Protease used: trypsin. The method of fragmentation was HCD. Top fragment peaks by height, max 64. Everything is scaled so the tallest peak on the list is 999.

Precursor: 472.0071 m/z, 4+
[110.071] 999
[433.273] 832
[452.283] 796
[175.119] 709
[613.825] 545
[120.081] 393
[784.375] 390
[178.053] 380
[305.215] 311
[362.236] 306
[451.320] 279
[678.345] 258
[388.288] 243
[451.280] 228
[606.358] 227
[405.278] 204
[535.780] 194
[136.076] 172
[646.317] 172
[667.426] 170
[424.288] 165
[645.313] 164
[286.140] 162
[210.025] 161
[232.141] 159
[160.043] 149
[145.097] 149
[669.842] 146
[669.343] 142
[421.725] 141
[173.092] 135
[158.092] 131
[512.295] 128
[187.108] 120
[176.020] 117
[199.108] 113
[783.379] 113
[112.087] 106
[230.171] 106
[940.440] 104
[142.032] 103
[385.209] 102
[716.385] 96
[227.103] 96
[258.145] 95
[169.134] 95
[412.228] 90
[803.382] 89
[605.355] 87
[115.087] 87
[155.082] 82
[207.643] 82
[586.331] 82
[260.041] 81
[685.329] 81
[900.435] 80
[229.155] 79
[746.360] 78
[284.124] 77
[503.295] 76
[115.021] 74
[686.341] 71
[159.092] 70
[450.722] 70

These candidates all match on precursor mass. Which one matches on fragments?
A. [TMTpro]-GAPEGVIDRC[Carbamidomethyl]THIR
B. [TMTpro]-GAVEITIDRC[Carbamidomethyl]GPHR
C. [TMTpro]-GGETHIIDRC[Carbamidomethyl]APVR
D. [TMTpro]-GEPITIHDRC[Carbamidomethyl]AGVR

A; [TMTpro]-GAPEGVIDRC[Carbamidomethyl]THIR. Matching b and y ions: 9 for A, 3 for B, 2 for C and 2 for D.

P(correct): 99%
Interpreted peaks: 175.119 -> y1 | 686.341 -> y5 | 421.725 -> y6²⁺ | 535.780 -> y8²⁺ | 613.825 -> y10²⁺ | 678.345 -> y11²⁺ | 362.236 -> b1 | 433.273 -> b2 | 716.385 -> b5 | 158.092 -> y1-NH3 | 940.440 -> y7-NH3 | 669.343 -> y11-H2O²⁺ | 405.278 -> a2 | 284.124 -> int. PEG | 286.140 -> int. EGV | 385.209 -> int. GVID | 110.071 -> H immonium | 112.087 -> R-NH3 immonium | 305.215 -> intact tag | 669.842 -> y11-H2O²⁺ iso1